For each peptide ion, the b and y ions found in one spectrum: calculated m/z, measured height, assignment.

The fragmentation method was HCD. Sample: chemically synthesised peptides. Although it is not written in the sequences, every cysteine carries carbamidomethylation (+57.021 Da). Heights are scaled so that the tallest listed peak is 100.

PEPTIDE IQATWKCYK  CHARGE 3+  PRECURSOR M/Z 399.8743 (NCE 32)
(147.1128,42) <y1>
(242.1499,13) <b2>
(299.6545,1) <y4^2>
(310.1761,28) <y2>
(313.1870,2) <b3>
(392.6942,21) <y5^2>
(414.2347,1) <b4>
(443.2180,28) <y6^2>
(470.2068,100) <y3>
(478.7366,15) <y7^2>
(542.7659,2) <y8^2>
(598.3018,68) <y4>
(600.3140,3) <b5>
(784.3810,32) <y5>
(885.4287,20) <y6>
(956.4658,5) <y7>

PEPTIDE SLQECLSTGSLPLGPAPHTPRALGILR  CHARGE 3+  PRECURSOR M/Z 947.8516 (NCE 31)
(175.1190,14) <y1>
(201.1234,16) <b2>
(288.2030,1) <y2>
(329.1819,18) <b3>
(448.2954,5) <y8^2>
(458.2245,14) <b4>
(458.3085,1) <y4>
(498.8193,4) <y9^2>
(567.3488,1) <y10^2>
(615.8751,17) <y11^2>
(618.2552,9) <b5>
(642.4297,1) <y6>
(651.3937,1) <y12^2>
(699.9200,12) <y13^2>
(728.4308,22) <y14^2>
(731.3392,5) <b6>
(784.9728,4) <y15^2>
(818.3713,2) <b7>
(833.4992,100) <y16^2>
(890.0413,15) <y17^2>
(895.5836,1) <y8>
(919.4189,1) <b8>
(933.5573,18) <y18^2>
(962.0680,48) <y19^2>
(976.4404,1) <b9>
(1012.5918,34) <y20^2>
(1056.1078,75) <y21^2>
(1063.4724,1) <b10>
(1112.6499,25) <y22^2>
(1192.6652,29) <y23^2>
(1257.1865,22) <y24^2>
(1321.2158,6) <y25^2>

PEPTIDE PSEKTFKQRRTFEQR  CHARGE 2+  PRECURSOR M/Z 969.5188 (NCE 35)
(175.1190,47) <y1>
(303.1775,100) <y2>
(442.2296,7) <b4>
(579.2885,12) <y4>
(680.3362,27) <y5>
(812.9551,58) <y12^2>
(818.4337,56) <b13^2>
(818.4407,56) <b7>
(836.4373,13) <y6>
(882.4630,87) <b14^2>
(1102.6003,16) <b9>
(1635.8601,12) <b13>

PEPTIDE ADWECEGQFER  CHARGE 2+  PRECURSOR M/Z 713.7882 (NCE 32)
(175.1190,18) <y1>
(187.0713,5) <b2>
(304.1616,11) <y2>
(373.1506,12) <b3>
(451.2299,17) <y3>
(463.1953,3) <y7^2>
(502.1932,8) <b4>
(579.2885,6) <y4>
(620.7562,2) <y9^2>
(636.3100,52) <y5>
(662.2239,1) <b5>
(765.3526,36) <y6>
(791.2665,1) <b6>
(925.3832,100) <y7>
(1054.4258,56) <y8>
(1240.5051,8) <y9>
(1355.5321,1) <y10>

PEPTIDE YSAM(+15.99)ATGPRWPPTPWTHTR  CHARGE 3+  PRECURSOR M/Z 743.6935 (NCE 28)
(175.1190,47) <y1>
(251.1026,63) <b2>
(399.2063,34) <y6^2>
(546.7829,86) <y9^2>
(766.3995,57) <y12^2>
(794.9102,83) <y13^2>
(797.4053,100) <y6>
(845.4341,80) <y14^2>
(880.9526,84) <y15^2>
(954.4703,64) <y16^2>
(989.9889,86) <y17^2>
(995.5057,87) <y8>
(1033.5049,53) <y18^2>

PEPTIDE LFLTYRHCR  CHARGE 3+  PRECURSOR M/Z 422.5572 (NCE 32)
(175.1190,14) <y1>
(236.6079,1) <y3^2>
(261.1598,10) <b2>
(314.6584,1) <y4^2>
(335.1496,5) <y2>
(396.1901,5) <y5^2>
(446.7140,23) <y6^2>
(472.2085,13) <y3>
(503.2560,100) <y7^2>
(546.2764,1) <b8^2>
(576.7902,77) <y8^2>
(628.3096,1) <y4>
(791.3729,1) <y5>
(892.4207,1) <y6>

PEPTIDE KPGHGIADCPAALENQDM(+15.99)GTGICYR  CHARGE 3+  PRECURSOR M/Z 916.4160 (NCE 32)
(175.1190,16) <y1>
(226.1550,8) <b2>
(283.1765,2) <b3>
(331.1927,1) <b7^2>
(338.1823,21) <y2>
(388.7061,2) <b8^2>
(420.2354,8) <b4>
(468.7214,27) <b9^2>
(477.2568,2) <b5>
(498.2129,69) <y3>
(517.2478,36) <b10^2>
(552.7664,84) <b11^2>
(588.2849,100) <b12^2>
(590.3409,9) <b6>
(608.7579,1) <y10^2>
(611.2970,12) <y4>
(644.8270,29) <b13^2>
(661.3780,9) <b7>
(665.7794,2) <y11^2>
(668.3185,53) <y5>
(709.3483,15) <b14^2>
(766.3698,6) <b15^2>
(769.3661,19) <y6>
(776.4050,26) <b8>
(822.3613,5) <y14^2>
(826.3876,55) <y7>
(830.3990,6) <b16^2>
(887.9125,3) <b17^2>
(906.4062,3) <y16^2>
(936.4356,43) <b9>
(961.4302,2) <b18^2>
(973.4230,26) <y8>
(1033.4884,1) <b10>
(1040.4647,1) <b20^2>
(1068.9755,1) <b21^2>
(1088.4500,34) <y9>
(1104.5255,19) <b11>
(1125.5176,1) <b22^2>
(1175.5626,35) <b12>
(1216.5085,13) <y10>
(1288.6467,16) <b13>
(1330.5514,24) <y11>
(1417.6892,13) <b14>
(1459.5940,16) <y12>
(1531.7322,4) <b15>
(1572.6781,6) <y13>
(1643.7152,3) <y14>
(1659.7908,1) <b16>

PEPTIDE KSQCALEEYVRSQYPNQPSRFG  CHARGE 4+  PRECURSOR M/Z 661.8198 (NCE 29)
(223.1077,8) <y2>
(282.1505,20) <y5^2>
(409.1973,4) <b7^2>
(451.7276,13) <y8^2>
(466.2408,10) <y4>
(555.2502,3) <b9^2>
(563.2936,100) <y5>
(575.2606,11) <b5>
(682.8350,3) <b11^2>
(688.3447,9) <b6>
(691.3522,11) <y6>
(694.6618,15) <b17^3>
(726.3510,2) <b12^2>
(790.3803,42) <b13^2>
(805.3951,8) <y7>
(817.3873,7) <b7>
(849.9210,5) <y14^2>
(871.9120,68) <b14^2>
(902.4479,11) <y8>
(914.4423,4) <y15^2>
(946.4299,5) <b8>
(977.4598,15) <b16^2>
(978.9636,3) <y16^2>
(1109.4932,3) <b9>

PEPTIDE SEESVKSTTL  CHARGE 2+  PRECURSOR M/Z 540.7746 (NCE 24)
(132.1019,29) <y1>
(217.0819,95) <b2>
(233.1496,20) <y2>
(334.1973,1) <y3>
(346.1245,23) <b3>
(368.2160,1) <y7^2>
(421.2293,3) <y4>
(424.7034,1) <b8^2>
(432.7373,6) <y8^2>
(433.1565,9) <b4>
(475.2273,5) <b9^2>
(497.2586,2) <y9^2>
(549.3243,32) <y5>
(648.3926,17) <y6>
(660.3199,2) <b6>
(735.4247,53) <y7>
(747.3519,3) <b7>
(848.3996,14) <b8>
(864.4673,100) <y8>
(949.4473,31) <b9>
(993.5099,1) <y9>

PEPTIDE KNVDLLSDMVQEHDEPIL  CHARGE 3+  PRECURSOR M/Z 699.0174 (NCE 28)
(132.1019,40) <y1>
(245.1860,4) <y2>
(342.2387,12) <y3>
(385.7240,1) <b7^2>
(443.2375,3) <b8^2>
(457.2405,4) <b4>
(508.7577,1) <b9^2>
(558.2919,2) <b10^2>
(570.3246,7) <b5>
(683.4086,7) <b6>
(755.3719,3) <b13^2>
(770.4407,2) <b7>
(812.8854,11) <b14^2>
(877.4067,100) <b15^2>
(877.4193,100) <y15^2>
(885.4677,9) <b8>
(925.9331,19) <b16^2>
(926.9535,11) <y16^2>
(980.4683,3) <y8>
(982.4751,34) <b17^2>
(983.9750,6) <y17^2>
(1016.5081,6) <b9>
(1079.5367,1) <y9>
(1115.5765,3) <b10>

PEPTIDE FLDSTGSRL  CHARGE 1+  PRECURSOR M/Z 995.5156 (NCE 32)
(261.1598,4) <b2>
(376.1867,11) <b3>
(463.2187,3) <b4>
(620.3362,100) <y6>
(735.3632,5) <y7>
(864.4210,18) <b8>

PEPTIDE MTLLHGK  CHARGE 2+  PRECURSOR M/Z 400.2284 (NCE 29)
(147.1128,3) <y1>
(204.1343,23) <y2>
(233.0954,26) <b2>
(284.1843,4) <y5^2>
(334.7081,7) <y6^2>
(341.1932,97) <y3>
(346.1795,2) <b3>
(454.2773,48) <y4>
(567.3613,71) <y5>
(668.4090,100) <y6>

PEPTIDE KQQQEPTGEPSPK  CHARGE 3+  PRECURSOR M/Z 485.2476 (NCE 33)
(147.1128,8) <y1>
(193.1133,3) <b3^2>
(214.6288,11) <y4^2>
(244.1656,67) <y2>
(257.1608,17) <b2>
(307.6609,3) <y6^2>
(321.6639,8) <b5^2>
(331.1976,10) <y3>
(358.1847,2) <y7^2>
(370.1903,1) <b6^2>
(385.2194,28) <b3>
(406.7111,64) <y8^2>
(420.7141,3) <b7^2>
(428.2504,100) <y4>
(449.2249,1) <b8^2>
(513.2780,40) <b4>
(557.2930,7) <y5>
(614.3144,73) <y6>
(642.3206,49) <b5>
(654.3149,2) <b12^2>
(715.3621,50) <y7>
(812.4149,86) <y8>
(840.4210,1) <b7>
(897.4424,2) <b8>
(941.4575,1) <y9>
(1026.4851,1) <b9>